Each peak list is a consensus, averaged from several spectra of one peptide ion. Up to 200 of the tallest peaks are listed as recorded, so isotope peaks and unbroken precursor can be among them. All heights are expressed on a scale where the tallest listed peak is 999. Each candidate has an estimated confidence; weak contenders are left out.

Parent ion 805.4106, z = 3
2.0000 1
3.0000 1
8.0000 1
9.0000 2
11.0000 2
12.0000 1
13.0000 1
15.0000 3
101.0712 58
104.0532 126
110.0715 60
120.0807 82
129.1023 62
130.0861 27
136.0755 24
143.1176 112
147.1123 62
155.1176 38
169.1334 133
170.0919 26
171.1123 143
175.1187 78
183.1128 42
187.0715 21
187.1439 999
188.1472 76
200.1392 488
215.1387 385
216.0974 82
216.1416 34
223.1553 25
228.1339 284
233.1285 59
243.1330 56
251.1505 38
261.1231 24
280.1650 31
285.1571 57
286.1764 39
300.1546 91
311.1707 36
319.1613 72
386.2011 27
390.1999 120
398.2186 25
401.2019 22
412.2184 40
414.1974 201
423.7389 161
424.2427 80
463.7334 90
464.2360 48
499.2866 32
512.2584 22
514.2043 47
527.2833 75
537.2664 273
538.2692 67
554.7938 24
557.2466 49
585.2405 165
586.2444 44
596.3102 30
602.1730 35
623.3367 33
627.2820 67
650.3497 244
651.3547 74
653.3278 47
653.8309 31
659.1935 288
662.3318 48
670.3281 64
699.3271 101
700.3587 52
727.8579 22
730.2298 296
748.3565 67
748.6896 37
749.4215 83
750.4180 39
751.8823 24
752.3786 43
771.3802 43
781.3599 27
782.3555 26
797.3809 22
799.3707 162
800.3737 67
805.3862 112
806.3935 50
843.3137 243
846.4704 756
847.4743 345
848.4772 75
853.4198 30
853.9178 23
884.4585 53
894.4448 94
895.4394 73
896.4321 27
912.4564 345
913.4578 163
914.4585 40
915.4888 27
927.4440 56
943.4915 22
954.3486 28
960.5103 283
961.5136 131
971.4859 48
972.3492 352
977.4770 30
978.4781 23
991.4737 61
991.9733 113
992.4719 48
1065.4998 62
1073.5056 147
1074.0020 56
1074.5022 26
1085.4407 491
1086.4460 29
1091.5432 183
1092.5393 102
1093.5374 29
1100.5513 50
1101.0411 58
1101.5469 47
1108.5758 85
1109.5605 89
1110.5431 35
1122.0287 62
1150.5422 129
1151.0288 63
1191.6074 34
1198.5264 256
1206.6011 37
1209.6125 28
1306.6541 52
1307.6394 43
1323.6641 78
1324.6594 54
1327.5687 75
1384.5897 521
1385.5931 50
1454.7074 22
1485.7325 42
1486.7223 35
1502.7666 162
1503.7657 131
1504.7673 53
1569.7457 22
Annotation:
147.1123  y1 +K
319.1613  y3 +GD
390.1999  y4 +A
537.2664  y5 +F
650.3497  y6 +I
749.4215  y7 +V
846.4704  y8 +P
423.7389  y8^2
960.5103  y9 +N
1091.5432  y10 +M
1306.6541  y12 +TN
1502.7666  y14 +P[Dimethyl]A
751.8823  y14^2
1100.5513  y20^2
215.1387  b2 +TL
286.1764  b3 +A
401.2019  b4 +D
799.3707  b7 +NFH
912.4564  b8 +I
1108.5758  b10 +P[Dimethyl]A
554.7938  b10^2
1209.6125  b11 +T
1323.6641  b12 +N
1454.7074  b13 +M
727.8579  b13^2
129.1023  y1-18
130.0861  y1-17
943.4915  y9-17
1485.7325  y14-17
781.3599  b7-18
894.4448  b8-18
1191.6074  b11-18
596.3102  b11-18^2
653.3278  b12-18^2
187.1439  a2
771.3802  a7
884.4585  a8
187.0715  int. AD
216.0974  int. TN
223.1553  int. HI-28
251.1505  int. HI
300.1546  int. LAD
311.1707  int. NPV
398.2186  int. FHI
412.2184  int. P[Dimethyl]ATN
414.1974  int. LADN
512.2584  int. NFHI
514.2043  int. DNFH
104.0532  imm(M)
110.0715  imm(H)
120.0807  imm(F)
188.1472  a2 iso1
216.1416  b2 iso1
424.2427  y8^2 iso1
538.2692  y5 iso1
651.3547  y6 iso1
653.8309  b12-18^2 iso1
750.4180  y7 iso1
752.3786  y14^2 iso1
782.3555  b7-18 iso1
800.3737  b7 iso1
847.4743  y8 iso1
848.4772  y8 iso2
895.4394  b8-18 iso1
896.4321  b8-18 iso2
913.4578  b8 iso1
914.4585  b8 iso2
961.5136  y9 iso1
1092.5393  y10 iso1
1093.5374  y10 iso2
1101.0411  y20^2 iso1
1101.5469  y20^2 iso2
1109.5605  b10 iso1
1307.6394  y12 iso1
1324.6594  b12 iso1
1486.7223  y14-17 iso1
1503.7657  y14 iso1
1504.7673  y14 iso2
Rank 1: TLADNFHIP[Dimethyl]ATNMNPVIFAGDK
Confidence: 99%
Modifications: dimethylation on P9
Molecular formula: C109H168N28O32S
Calculated mass: 2413.2100 Da
Backbone bonds with an ion: 16 of 21
From protein: Class B acid phosphatase (aphA, P0AE22)
Residues: 150-171
Residues whose order the peaks leave open: T1-L2, N5-H7, P9-A10, G20-D21

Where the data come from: Source species: Escherichia coli. Fragmentation used: HCD.